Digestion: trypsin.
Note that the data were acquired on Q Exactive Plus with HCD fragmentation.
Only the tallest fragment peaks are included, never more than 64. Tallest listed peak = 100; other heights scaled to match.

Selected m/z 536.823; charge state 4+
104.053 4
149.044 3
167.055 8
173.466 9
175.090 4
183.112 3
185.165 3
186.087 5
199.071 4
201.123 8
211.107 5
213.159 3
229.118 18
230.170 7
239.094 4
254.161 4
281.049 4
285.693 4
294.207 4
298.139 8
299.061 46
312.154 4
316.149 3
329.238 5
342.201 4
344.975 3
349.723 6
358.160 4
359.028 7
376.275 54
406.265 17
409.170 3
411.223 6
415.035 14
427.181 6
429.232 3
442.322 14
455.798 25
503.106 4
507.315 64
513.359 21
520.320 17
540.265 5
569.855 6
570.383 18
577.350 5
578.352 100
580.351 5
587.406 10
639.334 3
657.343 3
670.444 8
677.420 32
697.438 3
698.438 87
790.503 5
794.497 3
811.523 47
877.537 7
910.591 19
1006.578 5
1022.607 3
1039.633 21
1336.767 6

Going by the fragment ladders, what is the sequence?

Precursor record: m/z 536.823 | charge 4+ | neutral mass 2143.263 Da.

y series read C-terminus first; origin at water plus a proton (19.018):
y1 376.275: +357.257 = K(+229.16)
y2 507.315: +131.040 = M
y3 578.352: +71.037 = A
y4 677.420: +99.068 = V
y5 790.503: +113.083 = L/I
y6 877.537: +87.034 = S
y7 1006.578: +129.041 = E
From the final y ion to the full peptide (MH+): 1137.69 = an unresolved gap

b series, read from the N-terminus, starting from a proton (1.007):
b1 329.238: +328.231 = V with the terminal +229.16
b2 442.322: +113.084 = L/I
b3 513.359: +71.037 = A
b4 570.383: +57.024 = G
b5 698.438: +128.055 = Q
b6 811.523: +113.085 = L/I
b7 910.591: +99.068 = V
b8 1039.633: +129.042 = E

b 1039.633 plus y 1006.578 differs from the neutral mass plus two protons by 99.07 = V

Match = [TMT6plex]-VIAGQLVEVESLVAMK[TMT6plex], mass (calc.) = 2143.269 Da. The mass differences alone cannot distinguish L from I.

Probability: 0.99
Peak identities: Imm-M (104.053); int(SL-H2O) (183.112); int(LV-CO) (185.165); int(GQ) (186.087); int(SL) (201.123); int(VE-H2O) (211.107); int(LV) (213.159); int(VE) (229.118); intact tag (230.170); y2++ (254.161); int(VES-H2O) (298.139); int(VES) (316.149); b1 (329.238); int(LVE) (342.201); int(EVE) (358.160); y1 (376.275); int(VESL) (429.232); b2 (442.322); y2 (507.315); b3 (513.359); b4 (570.383); y3 (578.352); a5 (670.444); y4 (677.420); b5 (698.438); y5 (790.503); b6-NH3 (794.497); b6 (811.523); y6 (877.537); b7 (910.591); y7 (1006.578); b8-NH3 (1022.607); b8 (1039.633); b11-H2O (1336.767)